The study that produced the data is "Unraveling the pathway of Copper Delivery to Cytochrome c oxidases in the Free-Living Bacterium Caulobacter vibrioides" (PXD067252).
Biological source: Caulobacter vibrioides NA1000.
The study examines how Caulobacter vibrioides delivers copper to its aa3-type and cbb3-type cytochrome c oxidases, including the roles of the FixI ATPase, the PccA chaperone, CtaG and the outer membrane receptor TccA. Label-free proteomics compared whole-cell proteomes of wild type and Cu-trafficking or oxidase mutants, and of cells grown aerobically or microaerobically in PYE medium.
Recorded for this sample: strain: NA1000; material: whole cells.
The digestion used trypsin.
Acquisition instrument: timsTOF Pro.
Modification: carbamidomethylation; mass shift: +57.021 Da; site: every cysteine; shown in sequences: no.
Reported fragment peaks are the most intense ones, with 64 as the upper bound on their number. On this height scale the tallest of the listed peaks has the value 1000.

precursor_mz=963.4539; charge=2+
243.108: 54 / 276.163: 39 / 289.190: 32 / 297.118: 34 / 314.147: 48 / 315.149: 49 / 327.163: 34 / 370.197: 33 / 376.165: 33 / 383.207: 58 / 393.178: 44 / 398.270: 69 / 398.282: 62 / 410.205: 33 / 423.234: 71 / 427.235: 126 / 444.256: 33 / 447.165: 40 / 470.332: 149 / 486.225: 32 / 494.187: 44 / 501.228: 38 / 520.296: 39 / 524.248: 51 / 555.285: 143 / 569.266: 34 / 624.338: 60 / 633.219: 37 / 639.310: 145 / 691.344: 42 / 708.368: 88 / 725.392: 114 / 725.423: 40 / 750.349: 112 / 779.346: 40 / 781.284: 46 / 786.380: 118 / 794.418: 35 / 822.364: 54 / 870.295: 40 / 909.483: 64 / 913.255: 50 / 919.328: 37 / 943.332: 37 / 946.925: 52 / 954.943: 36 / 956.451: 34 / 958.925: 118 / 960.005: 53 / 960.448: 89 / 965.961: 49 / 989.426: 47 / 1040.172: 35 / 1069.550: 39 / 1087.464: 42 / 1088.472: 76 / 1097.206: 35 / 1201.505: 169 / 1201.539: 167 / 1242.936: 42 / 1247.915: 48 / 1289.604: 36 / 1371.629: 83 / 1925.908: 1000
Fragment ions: y_2 (276.163) | b_3-NH3 (297.118) | b_3 (314.147) | b_4-NH3 (410.205) | y_3 (423.234) | b_4 (427.235) | b_5 (555.285) | y_5 (639.310) | b_7-NH3 (708.368) | b_7 (725.392) | y_13++ (750.349) | y_6 (786.380) | prec-NH3++ (954.943) | y_9 (1087.464) | y_10 (1201.505) | y_12 (1371.629) | prec (1925.908)
Candidate sequences:
1) ANQLQGLNGEDFSEFTR [99%]
Modified residues: none
Calculated monoisotopic mass: 1924.8915 Da
Precursor mass error: +0.9 ppm
Observed mass: 1924.893 Da
Order not shown by the fragments: A1-Q3, G6-L7, G9-D11, S13-E14, T16-R17